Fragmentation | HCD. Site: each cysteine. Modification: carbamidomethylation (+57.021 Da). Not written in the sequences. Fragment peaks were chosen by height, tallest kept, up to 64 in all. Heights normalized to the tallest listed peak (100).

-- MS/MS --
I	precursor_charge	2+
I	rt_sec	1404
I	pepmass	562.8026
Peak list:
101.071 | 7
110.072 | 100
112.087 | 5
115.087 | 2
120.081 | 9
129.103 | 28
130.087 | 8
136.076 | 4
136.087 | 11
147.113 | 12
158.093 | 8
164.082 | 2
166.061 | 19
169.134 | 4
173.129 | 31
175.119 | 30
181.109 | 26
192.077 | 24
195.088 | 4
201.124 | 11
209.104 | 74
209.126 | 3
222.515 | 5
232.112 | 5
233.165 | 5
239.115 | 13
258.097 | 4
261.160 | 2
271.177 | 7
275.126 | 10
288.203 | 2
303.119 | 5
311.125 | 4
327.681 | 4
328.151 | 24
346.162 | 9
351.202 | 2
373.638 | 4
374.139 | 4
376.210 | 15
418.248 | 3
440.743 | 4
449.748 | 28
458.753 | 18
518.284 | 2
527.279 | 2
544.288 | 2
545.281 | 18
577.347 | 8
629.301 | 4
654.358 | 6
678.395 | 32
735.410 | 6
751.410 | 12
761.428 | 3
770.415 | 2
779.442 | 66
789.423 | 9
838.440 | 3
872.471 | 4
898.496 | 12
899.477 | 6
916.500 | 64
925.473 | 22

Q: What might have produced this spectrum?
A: AHHTTAAFIR, high, 99%

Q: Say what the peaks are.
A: 110.07 -> imm(H), 112.09 -> imm(R-NH3), 120.08 -> imm(F), 158.09 -> y1-NH3, 175.12 -> y1, 181.11 -> a2, 209.10 -> b2, 233.17 -> internal FI-CO, 239.12 -> internal HT, 261.16 -> internal FI, 271.18 -> y2-NH3, 275.13 -> internal HH, 288.20 -> y2, 328.15 -> b3-H2O, 346.16 -> b3, 418.25 -> y3-NH3, 449.75 -> y8-H2O(2+), 458.75 -> y8(2+), 518.28 -> y9-H2O(2+), 527.28 -> y9(2+), 577.35 -> y5, 678.40 -> y6, 761.43 -> y7-H2O, 779.44 -> y7, 898.50 -> y8-H2O, 899.48 -> y8-NH3, 916.50 -> y8

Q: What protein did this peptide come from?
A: 26S proteasome regulatory subunit 6B (PSMC4, P43686), residues 220 to 229.